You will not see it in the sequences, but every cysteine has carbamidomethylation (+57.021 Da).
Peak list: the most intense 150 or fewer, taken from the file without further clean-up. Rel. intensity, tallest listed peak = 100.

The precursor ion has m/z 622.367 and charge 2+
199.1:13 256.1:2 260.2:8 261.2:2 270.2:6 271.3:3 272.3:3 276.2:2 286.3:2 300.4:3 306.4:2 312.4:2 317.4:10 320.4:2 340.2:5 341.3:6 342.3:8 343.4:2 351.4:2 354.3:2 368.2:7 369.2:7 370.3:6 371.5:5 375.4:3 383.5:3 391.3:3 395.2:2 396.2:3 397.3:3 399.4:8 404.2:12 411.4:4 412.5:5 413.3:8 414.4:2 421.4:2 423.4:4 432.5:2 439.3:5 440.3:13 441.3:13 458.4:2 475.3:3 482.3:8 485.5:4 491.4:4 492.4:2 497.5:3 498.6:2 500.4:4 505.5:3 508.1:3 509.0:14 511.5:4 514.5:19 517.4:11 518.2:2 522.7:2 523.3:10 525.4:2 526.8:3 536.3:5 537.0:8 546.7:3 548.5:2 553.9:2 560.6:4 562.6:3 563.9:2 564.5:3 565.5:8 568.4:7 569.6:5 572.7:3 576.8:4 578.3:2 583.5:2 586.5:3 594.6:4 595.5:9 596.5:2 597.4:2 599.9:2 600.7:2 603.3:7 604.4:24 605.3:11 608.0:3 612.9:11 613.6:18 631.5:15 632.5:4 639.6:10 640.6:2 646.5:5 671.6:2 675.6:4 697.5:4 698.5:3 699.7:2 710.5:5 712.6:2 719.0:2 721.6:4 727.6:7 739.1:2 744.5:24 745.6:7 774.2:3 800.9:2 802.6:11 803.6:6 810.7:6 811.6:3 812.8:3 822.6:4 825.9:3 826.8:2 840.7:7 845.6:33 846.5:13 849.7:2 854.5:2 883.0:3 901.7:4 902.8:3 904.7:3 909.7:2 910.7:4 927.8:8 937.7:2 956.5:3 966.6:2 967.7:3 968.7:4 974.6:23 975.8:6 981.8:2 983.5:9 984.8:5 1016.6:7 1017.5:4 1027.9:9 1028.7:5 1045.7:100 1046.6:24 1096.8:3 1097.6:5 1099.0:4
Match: VVAETLNLSGLK (prob. 99%)
Modified residues: none; Theoretical neutral mass: 1242.7184 Da; Backbone bonds with an ion: 10 of 11; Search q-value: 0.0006; Protein: oxoglutarate dehydrogenase (succinyl-transferring) (sucA, Q1CZK3); Protein positions: 382-393; Neutral mass: 1242.719 Da; Cleavage: one end was not made by the enzyme; Order not fixed by the main ion series: none
Peak identities:
199.1: b2
260.2: y2
270.2: b3
317.4: y3
404.2: y4
482.3: b5-18
514.5: y10-18^2
517.4: y5
518.2: y5+i
523.3: y10^2
613.6: prec-18^2
631.5: y6
632.5: y6+i
744.5: y7
745.6: y7+i
845.6: y8
846.5: y8+i
966.6: b10-18
974.6: y9
975.8: y9+i
1045.7: y10
1046.6: y10+i
1097.6: b11

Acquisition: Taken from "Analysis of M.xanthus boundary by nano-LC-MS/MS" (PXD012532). Sample source (organism): Myxococcus xanthus DK 1622. Proteomics of Myxococcus xanthus colony boundaries formed between wild-type DK1622 and the incompatible immunity mutant ΔMXAN_0049 on agar plates. Cells from the boundary zone are compared with cells from non-boundary interaction zones (DK1622 against DK1622 and ΔMXAN_0049 against ΔMXAN_0049), with three biological replicates each. Sample conditions: strain: DK1622; material: colony cells from interaction zone; medium: CTT agar (1.5%); pairing: wild type with wild type (non-boundary); genotype: wild type. Digestion of the proteins employed trypsin. The instrument in this experiment was LTQ Orbitrap Velos; ions were fragmented by CID. Expect fragment mass errors of up to 0.5 m/z.